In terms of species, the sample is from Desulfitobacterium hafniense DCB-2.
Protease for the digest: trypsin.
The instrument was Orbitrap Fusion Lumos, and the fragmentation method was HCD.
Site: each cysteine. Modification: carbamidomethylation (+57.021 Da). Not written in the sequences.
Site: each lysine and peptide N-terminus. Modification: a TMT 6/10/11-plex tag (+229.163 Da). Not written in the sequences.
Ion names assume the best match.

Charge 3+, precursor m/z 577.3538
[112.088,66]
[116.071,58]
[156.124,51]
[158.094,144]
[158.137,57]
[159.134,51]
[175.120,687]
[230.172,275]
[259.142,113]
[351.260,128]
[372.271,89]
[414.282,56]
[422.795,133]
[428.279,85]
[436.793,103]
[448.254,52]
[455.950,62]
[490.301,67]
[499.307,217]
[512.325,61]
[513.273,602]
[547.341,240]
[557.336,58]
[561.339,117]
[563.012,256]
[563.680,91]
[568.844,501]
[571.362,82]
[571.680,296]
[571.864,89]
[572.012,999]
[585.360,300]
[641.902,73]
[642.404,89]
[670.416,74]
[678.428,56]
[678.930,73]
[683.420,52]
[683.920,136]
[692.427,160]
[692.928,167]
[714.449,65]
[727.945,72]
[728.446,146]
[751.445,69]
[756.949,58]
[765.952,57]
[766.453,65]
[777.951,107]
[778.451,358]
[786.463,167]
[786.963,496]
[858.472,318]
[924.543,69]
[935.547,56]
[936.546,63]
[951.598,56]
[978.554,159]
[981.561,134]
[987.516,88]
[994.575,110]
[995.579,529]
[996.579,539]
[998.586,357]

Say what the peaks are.
112.088: immonium R-NH3, 158.094: y1-NH3, 175.120: y1, 230.172: whole tag, 259.142: y2-NH3, 372.271: b2++, 428.279: b3-NH3++, 436.793: b3++, 448.254: y4, 512.325: b5-NH3++, 561.339: y5, 571.680: precursor-NH3+++, 585.360: b6++, 641.902: b7++, 642.404: b7++ iso1, 683.420: b8-H2O++, 692.427: b8++, 692.928: b8++ iso1, 727.945: b9++, 858.472: y8, 987.516: y9

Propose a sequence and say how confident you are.
KREPAEITATR (99%)

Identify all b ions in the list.
b2, b3, b6, b7, b8 and b9.

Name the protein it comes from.
DUF3786 domain-containing protein (Dhaf_1269, B8G1B1), residues 18 to 28.